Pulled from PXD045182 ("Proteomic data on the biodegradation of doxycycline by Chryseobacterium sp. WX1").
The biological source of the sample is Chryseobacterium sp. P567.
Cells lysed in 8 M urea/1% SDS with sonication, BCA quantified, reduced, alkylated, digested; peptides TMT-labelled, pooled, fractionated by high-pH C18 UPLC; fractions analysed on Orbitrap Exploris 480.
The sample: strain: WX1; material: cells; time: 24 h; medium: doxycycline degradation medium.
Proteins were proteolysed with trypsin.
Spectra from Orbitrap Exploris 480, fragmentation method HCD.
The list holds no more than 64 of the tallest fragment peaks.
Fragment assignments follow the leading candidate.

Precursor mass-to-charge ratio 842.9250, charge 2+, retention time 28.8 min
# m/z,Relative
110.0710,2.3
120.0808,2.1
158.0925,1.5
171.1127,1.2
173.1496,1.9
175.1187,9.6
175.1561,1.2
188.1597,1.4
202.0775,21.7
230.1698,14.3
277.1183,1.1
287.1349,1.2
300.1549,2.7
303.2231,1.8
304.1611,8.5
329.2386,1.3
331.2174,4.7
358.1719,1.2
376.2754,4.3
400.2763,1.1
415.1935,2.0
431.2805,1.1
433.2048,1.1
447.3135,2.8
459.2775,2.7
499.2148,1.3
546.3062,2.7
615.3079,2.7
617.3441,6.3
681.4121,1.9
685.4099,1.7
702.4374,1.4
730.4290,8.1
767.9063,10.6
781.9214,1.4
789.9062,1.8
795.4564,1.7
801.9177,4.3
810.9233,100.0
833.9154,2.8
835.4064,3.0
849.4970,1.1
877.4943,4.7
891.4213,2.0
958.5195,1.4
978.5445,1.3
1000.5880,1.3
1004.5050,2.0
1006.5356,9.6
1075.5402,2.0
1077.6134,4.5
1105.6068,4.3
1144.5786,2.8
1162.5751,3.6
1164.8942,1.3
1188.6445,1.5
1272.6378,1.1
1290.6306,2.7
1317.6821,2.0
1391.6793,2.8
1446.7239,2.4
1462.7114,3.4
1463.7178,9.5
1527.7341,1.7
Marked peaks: 120.0808 [Imm-F] | 158.0925 [y1-NH3] | 175.1187 [y1] | 230.1698 [cleaved tag] | 287.1349 [y2-NH3] | 303.2231 [a1] | 304.1611 [y2] | 331.2174 [b1] | 415.1935 [y3-H2O] | 431.2805 [a2] | 433.2048 [y3] | 459.2775 [b2] | 546.3062 [b3] | 615.3079 [y5-CH4SO] | 617.3441 [b4] | 702.4374 [a5] | 730.4290 [b5] | 810.9233 [prec-CH4SO²⁺] | 833.9154 [prec-H2O²⁺] | 849.4970 [a6] | 877.4943 [b6] | 891.4213 [y7-CH4SO] | 978.5445 [a7] | 1004.5050 [y8-CH4SO] | 1006.5356 [b7] | 1075.5402 [y9-CH4SO] | 1077.6134 [a8] | 1105.6068 [b8] | 1162.5751 [y10-CH4SO] | 1188.6445 [b9-CH4SO] | 1290.6306 [y11-CH4SO] | 1317.6821 [b10-CH4SO] | 1446.7239 [b11-CH4SO]
Proposed sequence: [+229.1629]-TQSALFEVM[+15.9949]EER, 0.99
Mods: a TMT 6/10/11-plex tag on the N-terminus and oxidation on M9; Theoretical neutral mass: 1683.8341 Da; Precursor error: +0.8 ppm; Intensity explained: 69%; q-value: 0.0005; Order not fixed by the main ion series: none